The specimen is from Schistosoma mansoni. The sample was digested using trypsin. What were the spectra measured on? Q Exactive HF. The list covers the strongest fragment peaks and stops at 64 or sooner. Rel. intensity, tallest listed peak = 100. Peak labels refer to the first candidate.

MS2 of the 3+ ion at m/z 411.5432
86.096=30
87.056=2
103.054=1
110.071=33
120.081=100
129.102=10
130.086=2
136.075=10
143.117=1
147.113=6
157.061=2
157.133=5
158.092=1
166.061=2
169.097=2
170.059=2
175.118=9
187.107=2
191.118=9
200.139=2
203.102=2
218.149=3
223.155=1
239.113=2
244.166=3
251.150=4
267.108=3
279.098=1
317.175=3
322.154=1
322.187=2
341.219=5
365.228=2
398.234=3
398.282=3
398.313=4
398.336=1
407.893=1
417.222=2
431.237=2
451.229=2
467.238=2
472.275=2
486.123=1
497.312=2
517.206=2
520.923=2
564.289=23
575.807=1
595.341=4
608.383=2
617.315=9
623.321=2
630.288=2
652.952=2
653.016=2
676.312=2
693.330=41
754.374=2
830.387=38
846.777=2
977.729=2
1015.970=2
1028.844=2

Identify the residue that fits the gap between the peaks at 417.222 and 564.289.
That is a gap of 147.067, so it matches phenylalanine (F) (residue mass 147.068).

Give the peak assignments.
ion	m/z
y1+ +R	175.118
y3+ +QN	417.222
y4+ +F	564.289
y5+ +E	693.330
y6+ +H	830.387
y1-NH3+	158.092
y5-NH3+	676.312
a2+	191.118
int(LH-CO)	223.155
int(HE-CO)	239.113
int(LH)	251.150
int(HE)	267.108
int(ALH)	322.187
int(ALHE)	451.229
imm. L/I	86.096
imm. N	87.056
imm. H	110.071
imm. F	120.081

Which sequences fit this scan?
FAALHEFQNR (95%)

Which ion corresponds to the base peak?
mz=120.081; ion=imm. F; description=the immonium ion of phenylalanine